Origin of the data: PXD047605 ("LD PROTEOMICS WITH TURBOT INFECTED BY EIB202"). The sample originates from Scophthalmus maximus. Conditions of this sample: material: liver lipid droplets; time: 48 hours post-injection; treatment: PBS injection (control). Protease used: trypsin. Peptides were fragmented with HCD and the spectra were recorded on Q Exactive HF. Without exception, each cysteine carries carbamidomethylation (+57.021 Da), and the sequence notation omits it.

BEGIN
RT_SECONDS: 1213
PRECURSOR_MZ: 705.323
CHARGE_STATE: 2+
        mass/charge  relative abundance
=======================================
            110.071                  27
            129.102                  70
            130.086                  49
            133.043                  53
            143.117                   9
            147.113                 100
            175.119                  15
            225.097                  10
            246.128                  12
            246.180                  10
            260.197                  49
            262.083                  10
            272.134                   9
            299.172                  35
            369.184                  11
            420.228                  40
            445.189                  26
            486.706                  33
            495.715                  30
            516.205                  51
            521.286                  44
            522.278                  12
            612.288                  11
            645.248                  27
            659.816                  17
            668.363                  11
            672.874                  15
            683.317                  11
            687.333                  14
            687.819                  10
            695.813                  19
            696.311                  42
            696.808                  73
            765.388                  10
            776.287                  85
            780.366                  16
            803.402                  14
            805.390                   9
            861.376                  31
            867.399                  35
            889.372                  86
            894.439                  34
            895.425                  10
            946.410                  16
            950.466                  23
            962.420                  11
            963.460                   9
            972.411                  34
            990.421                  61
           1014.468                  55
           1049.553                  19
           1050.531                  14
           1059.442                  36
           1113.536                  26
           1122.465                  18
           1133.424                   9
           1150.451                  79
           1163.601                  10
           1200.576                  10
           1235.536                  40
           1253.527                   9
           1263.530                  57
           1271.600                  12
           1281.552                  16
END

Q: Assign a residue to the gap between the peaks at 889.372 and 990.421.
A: The gap comes to 101.049. The residue that fits is threonine (T), residue mass 101.048.

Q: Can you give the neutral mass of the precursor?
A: By the relation M = (m/z − 1.00728) × 2, M is 1408.631 Da.

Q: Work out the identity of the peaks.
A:
y1+	147.11
y2+	260.20
y3+	420.23
y7+	894.44
y10+	1253.53
b2+	272.13
b4+	516.21
b5+	645.25
b6+	776.29
b7+	889.37
b7++	445.19
b8+	990.42
b8++	495.72
b9+	1150.45
b10+	1263.53
y1-H2O+	129.10
y1-NH3+	130.09
y10-H2O+	1235.54
b8-H2O+	972.41
b8-H2O++	486.71
b9-NH3+	1133.42
a7+	861.38
a8+	962.42
p-H2O++	696.31
p-NH3++	696.81
internal TC	262.08
immonium C(cam)	133.04

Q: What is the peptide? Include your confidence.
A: RDEDEMITCLK
Match confidence: secure, 99%

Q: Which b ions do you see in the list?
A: b2, b4, b5, b6, b7, b8, b9 and b10.

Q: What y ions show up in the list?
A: y1, y2, y3, y7 and y10.

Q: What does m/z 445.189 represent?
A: The ion b7++ gives the peak at m/z 445.189; it corresponds to the first 7 residues (RDEDEMI), charge 2+.